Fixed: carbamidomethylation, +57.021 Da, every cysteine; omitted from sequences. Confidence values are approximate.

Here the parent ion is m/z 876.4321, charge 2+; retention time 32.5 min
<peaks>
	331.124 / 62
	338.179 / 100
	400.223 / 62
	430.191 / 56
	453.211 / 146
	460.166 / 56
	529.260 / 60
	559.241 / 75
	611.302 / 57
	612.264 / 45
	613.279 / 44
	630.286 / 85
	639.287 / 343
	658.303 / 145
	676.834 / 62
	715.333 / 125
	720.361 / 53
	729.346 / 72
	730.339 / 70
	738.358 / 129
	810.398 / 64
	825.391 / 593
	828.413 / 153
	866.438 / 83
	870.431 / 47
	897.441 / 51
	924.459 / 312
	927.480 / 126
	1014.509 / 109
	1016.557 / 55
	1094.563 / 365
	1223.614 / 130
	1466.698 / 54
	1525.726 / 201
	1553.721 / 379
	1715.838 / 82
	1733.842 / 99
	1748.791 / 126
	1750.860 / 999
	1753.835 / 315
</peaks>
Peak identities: 338.179 is y2 | 453.211 is y3 | 639.287 is y4 | 738.358 is y5 | 825.391 is y6 | 924.459 is y7 | 1094.563 is y9 | 1223.614 is y10 | 676.834 is y11++ | 1466.698 is y13 | 1553.721 is y14 | 400.223 is b5 | 529.260 is b6 | 658.303 is b7 | 715.333 is b8 | 828.413 is b9 | 927.480 is b10 | 1014.509 is b11 | 810.398 is b9-H2O | 331.124 is int SGGE
Rank 1: VVSGGEEGLVSVWDYR
Match probability: 99%
Formula: C78H118N20O26
Monoisotopic mass: 1750.8526 Da
Bond coverage: 12 of 15
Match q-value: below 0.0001
Stretches of unproven order: Y15-R16

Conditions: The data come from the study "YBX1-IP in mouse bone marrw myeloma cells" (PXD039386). The biological source of the sample is Mus musculus. Proteins were cut into peptides with trypsin. The mass spectrometer used was Q Exactive HF, with CID as the fragmentation method.